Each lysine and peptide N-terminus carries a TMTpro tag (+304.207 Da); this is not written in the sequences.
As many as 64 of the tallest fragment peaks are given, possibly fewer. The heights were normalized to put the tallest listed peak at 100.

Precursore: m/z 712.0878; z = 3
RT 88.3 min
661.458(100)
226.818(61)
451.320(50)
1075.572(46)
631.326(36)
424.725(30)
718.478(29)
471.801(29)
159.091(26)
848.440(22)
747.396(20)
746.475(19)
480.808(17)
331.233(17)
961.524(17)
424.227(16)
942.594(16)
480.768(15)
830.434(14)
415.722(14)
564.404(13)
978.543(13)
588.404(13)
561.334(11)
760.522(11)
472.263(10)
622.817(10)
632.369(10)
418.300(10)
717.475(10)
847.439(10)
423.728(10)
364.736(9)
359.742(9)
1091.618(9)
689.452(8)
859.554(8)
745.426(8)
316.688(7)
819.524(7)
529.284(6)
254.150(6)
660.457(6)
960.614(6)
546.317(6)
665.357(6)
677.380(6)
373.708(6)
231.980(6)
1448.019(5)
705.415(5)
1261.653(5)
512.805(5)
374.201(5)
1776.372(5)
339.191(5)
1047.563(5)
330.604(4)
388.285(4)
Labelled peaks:
mz,ion
451.32,y(1)+
564.40,y(2)+
661.46,y(3)+
331.23,y(3)++
760.52,y(4)+
561.33,b(3)+
632.37,b(4)+
747.40,b(5)+
848.44,b(6)+
961.52,b(7)+
1075.57,b(8)+
1261.65,b(9)+
830.43,b(6)-H2O+
159.09,W immonium
First choice: GAQADTLNWLVPLK - confident
Monoisotopic mass: 2133.2443 Da | Intensity explained: 41% | Cleavages seen: 11 of 13 | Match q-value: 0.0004 | Taxon: Bdellovibrio bacteriovorus | Observed mass: 2133.242 Da | Order not fixed by the main ion series: G1-Q3
Probably co-isolated: DTGVSTLLLITPGIK (3+), giving b(4)+ 677.38, y(4)+ 718.48, y(5)+ 819.52, b(7)+ 978.54

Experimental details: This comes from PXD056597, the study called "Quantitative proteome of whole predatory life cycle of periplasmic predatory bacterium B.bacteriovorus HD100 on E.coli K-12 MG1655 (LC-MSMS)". Sample source (organism): Bdellovibrio bacteriovorus HD100. The digest was prepared with trypsin. Measurements were performed with Orbitrap Fusion Lumos as the instrument.